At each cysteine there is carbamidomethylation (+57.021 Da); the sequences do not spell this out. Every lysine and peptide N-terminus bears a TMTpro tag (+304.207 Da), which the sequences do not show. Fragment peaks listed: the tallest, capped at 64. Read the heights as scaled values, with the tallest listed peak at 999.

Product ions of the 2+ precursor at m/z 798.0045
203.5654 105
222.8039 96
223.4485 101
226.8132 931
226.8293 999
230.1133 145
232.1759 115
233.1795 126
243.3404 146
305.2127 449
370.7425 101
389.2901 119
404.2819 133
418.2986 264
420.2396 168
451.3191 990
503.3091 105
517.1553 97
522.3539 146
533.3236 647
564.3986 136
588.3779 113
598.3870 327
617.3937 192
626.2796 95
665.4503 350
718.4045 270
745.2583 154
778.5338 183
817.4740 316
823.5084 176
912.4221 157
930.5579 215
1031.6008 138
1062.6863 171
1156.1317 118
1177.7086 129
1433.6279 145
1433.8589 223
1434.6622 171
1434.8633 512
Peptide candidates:
* IN[+0.9840]GQVITIK	0.99
Elemental formula: C60[13C]14H129N13[15N]4O20
Calculated mass: 1593.9951 Da
Bonds covered: 7 of 8
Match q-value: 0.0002
Observed mass: 1593.994 Da
Ions assigned: cleaved tag at 305.21, b1 at 418.30, y1 at 451.32, b2 at 533.32, y2 at 564.40, y3 at 665.45, b4 at 718.40, y4 at 778.53, b5 at 817.47, b6 at 930.56, b7 at 1031.60, y7 at 1062.69, y8 at 1177.71

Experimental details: Enzymatic digestion was performed using trypsin. These spectra were measured on Orbitrap Fusion Lumos.